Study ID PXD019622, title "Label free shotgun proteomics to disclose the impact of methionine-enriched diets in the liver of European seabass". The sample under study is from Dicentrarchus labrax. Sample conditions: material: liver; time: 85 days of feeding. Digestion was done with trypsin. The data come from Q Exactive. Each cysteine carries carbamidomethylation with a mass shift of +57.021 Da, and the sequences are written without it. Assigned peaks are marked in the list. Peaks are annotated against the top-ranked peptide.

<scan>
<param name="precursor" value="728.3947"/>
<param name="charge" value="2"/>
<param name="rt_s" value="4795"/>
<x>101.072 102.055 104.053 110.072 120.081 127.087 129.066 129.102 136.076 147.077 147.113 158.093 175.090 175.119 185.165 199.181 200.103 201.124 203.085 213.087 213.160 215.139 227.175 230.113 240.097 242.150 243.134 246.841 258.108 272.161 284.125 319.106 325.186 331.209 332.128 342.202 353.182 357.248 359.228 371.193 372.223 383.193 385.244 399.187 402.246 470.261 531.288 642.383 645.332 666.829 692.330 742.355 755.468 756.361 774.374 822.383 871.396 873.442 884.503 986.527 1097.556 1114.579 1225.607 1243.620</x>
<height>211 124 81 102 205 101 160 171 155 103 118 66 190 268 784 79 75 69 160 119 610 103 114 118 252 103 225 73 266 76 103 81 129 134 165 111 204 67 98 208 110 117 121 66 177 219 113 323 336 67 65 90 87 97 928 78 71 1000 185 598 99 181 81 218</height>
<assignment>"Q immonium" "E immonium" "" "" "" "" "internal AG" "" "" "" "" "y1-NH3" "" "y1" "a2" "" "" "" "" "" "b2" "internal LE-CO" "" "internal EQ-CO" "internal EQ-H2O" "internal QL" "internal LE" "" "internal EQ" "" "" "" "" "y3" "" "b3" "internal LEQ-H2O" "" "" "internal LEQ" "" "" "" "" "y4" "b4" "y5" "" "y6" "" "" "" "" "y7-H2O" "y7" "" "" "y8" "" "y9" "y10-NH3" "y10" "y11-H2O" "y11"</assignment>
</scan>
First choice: VLEQLVENEAGVR, firm
Modified residues: none
Elemental formula: C62H106N18O22
Calculated monoisotopic mass: 1454.7729 Da
Mass error: +1.3 ppm
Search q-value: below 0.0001
Species: Dicentrarchus labrax
Precursor neutral mass: 1454.775 Da